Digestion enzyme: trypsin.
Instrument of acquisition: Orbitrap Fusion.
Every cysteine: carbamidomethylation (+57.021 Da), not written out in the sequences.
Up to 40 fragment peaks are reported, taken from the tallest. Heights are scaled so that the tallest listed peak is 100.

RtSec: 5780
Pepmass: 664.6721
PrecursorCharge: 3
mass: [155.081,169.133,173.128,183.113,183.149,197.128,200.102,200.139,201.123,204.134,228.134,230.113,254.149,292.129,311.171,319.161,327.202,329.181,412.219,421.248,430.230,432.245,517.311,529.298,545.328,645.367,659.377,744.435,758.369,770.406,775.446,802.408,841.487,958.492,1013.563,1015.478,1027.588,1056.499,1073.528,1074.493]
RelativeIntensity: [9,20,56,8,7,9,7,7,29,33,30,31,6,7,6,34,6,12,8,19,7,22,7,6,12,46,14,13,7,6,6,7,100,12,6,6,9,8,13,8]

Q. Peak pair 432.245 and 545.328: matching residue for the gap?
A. Gap: 113.083 | Match: leucine or isoleucine (L/I) | Residue mass: 113.084

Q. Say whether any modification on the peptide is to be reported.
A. None to report.

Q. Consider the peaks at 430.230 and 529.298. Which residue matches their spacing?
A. Gap 99.068: valine (V), residue mass 99.068.

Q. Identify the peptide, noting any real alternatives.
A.
1) TVTQVSGFVDGNQNLLDGK, 0.98

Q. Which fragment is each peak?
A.
204.13  y2
319.16  y3
432.25  y4
545.33  y5
659.38  y6
958.49  y9
1073.53  y10
201.12  b2
430.23  b4
529.30  b5
770.41  y7-NH3
1056.50  y10-NH3
183.11  b2-H2O
412.22  b4-H2O
802.41  b8-H2O
173.13  a2
200.14  int(QV-CO)
228.13  int(QV)
230.11  int(TQ)
292.13  int(SGF)
311.17  int(VTQ-H2O)
329.18  int(VTQ)

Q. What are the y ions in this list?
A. y2, y3, y4, y5, y6, y9 and y10.